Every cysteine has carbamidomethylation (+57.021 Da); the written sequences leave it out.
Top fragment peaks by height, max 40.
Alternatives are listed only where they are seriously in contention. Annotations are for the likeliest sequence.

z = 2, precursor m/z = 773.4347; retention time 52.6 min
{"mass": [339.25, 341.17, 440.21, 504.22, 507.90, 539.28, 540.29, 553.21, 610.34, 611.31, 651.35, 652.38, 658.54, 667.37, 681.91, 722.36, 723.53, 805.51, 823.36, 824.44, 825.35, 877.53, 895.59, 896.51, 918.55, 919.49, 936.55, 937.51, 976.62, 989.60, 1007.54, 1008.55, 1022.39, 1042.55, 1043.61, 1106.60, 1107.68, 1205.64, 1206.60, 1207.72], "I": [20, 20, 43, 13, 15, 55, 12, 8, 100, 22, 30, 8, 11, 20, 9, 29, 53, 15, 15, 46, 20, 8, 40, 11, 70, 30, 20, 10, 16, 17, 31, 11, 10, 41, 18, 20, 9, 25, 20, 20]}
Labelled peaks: 339.25 (y3); 341.17 (b3); 440.21 (y4); 504.22 (b4); 539.28 (y5); 540.29 (y5 13C); 610.34 (y6); 611.31 (y6 13C); 651.35 (b5); 652.38 (b5 13C); 658.54 (y12-H2O 2+); 667.37 (y12 2+); 722.36 (b6); 723.53 (y7); 823.36 (b7); 824.44 (y8); 825.35 (y8 13C); 877.53 (y9-H2O); 895.59 (y9); 896.51 (y9 13C); 918.55 (b8-H2O); 936.55 (b8); 937.51 (b8 13C); 989.60 (b9-H2O); 1007.54 (b9); 1008.55 (b9 13C); 1042.55 (y10); 1043.61 (y10 13C); 1106.60 (b10); 1107.68 (b10 13C); 1205.64 (y11); 1206.60 (y11 13C); 1207.72 (b11)
Possible peptides:
1. VIQYFATIAVTGEK[+6.0201] (confidence 0.99)
Modifications: a heavy SILAC label on K14
Formula: C66[13C]6H114N16O21
Mass error: +0.2 ppm
Species: Mus musculus

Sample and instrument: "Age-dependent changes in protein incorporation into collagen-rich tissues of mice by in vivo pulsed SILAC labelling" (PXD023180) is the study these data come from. The sample analysed here came from Mus musculus. Sample details: treatment: pulsed SILAC heavy lysine diet. The proteins were cleaved with trypsin. MS2 fragmentation method: CID. Fragment m/z values are accurate only to about 0.5.